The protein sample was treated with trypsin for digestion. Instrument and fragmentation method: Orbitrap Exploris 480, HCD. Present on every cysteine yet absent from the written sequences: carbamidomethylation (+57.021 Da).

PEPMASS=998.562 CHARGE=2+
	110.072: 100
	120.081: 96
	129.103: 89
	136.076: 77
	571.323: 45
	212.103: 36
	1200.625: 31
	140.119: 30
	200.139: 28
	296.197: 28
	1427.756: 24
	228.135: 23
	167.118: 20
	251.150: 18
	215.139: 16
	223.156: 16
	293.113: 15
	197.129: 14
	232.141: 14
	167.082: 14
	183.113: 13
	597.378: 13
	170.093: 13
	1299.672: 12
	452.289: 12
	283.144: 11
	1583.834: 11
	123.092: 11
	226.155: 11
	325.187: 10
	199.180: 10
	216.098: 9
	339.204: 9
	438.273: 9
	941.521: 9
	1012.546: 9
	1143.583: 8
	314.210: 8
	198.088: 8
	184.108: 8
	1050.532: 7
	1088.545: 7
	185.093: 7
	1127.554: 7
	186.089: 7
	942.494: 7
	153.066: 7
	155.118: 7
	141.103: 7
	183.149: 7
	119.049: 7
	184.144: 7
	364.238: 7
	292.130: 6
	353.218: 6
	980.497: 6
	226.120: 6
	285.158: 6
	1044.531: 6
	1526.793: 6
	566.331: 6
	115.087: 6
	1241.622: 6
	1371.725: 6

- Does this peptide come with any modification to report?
  Reportable modification: yes; a heavy SILAC label on K20.

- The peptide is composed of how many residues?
  Residues: 20.

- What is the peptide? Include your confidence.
  1. ITVVGVGAVGMACAISILMK[Label:13C(6)] - 0.99

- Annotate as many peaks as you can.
  y5 = 597.38 | y8 +CAI = 941.52 | y9 +A = 1012.55 | y10 +M = 1143.58 | y11 +G = 1200.63 | y12 +V = 1299.67 | y14 +GA = 1427.76 | y15 +V = 1526.79 | y16 +G = 1583.83 | b2 +IT = 215.14 | b3 +V = 314.21 | b2-H2O = 197.13 | b3-H2O = 296.20 | b5-H2O = 452.29

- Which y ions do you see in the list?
  y5, y8, y9, y10, y11, y12, y14, y15 and y16.

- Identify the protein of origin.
  L-lactate dehydrogenase A chain (Ldha, P06151), residues 23 to 42.

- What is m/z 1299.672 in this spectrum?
  The ion observed at m/z 1299.672 is y12. It represents the last 12 residues (VGMACAISILMK), charge 1+.